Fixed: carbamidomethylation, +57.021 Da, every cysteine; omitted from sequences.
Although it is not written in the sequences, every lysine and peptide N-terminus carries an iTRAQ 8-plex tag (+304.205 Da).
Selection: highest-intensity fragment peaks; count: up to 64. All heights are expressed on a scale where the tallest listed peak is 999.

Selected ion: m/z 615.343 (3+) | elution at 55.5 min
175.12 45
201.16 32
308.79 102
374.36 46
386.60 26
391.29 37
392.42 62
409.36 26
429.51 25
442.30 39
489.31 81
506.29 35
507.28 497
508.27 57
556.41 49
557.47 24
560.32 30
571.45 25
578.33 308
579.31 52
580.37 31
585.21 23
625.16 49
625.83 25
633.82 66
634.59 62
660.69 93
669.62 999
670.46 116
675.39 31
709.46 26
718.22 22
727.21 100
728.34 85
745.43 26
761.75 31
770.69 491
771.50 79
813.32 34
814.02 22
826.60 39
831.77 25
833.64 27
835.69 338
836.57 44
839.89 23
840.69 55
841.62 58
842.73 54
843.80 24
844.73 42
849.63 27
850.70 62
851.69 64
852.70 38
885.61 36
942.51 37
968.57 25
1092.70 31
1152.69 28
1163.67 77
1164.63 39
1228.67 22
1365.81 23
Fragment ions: y(1) (175.12) | y(5)²⁺ (308.79) | y(6) (745.43) | y(11)²⁺ (633.82) | y(12)²⁺ (669.62) | y(13)²⁺ (727.21) | b(1) (392.42) | b(2) (507.28) | b(3) (578.33) | b(4) (675.39) | b(6) (885.61) | b(9) (1228.67) | b(13)²⁺ (835.69) | y(12)-H2O²⁺ (660.69) | b(2)-H2O (489.31) | b(3)-H2O (560.32) | b(7)-H2O (968.57) | b(2) 13C (508.27) | b(3) 13C (579.31)
Match: SDAPPLTLEGIRDR - almost certain, 99%
Formula: C72[13C]7H134N23[15N]O26 | Source protein: NADH:ubiquinone oxidoreductase subunit AB1 (Ndufab1, A0ABK0LEF7) | Residues: 69-82 | Observed mass: 1843.007 Da | Residues whose order the peaks leave open: P5-L6, T7-L8, G10-D13

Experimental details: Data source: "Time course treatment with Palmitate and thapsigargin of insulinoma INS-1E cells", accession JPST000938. The sample is from Rattus rattus. Sample conditions: material: INS-1E insulinoma cells; strain: INS-1E. Digestion enzyme: trypsin. Spectra from LTQ Orbitrap Velos, fragmentation method CID. The fragment scans are low resolution (about ±0.5 m/z).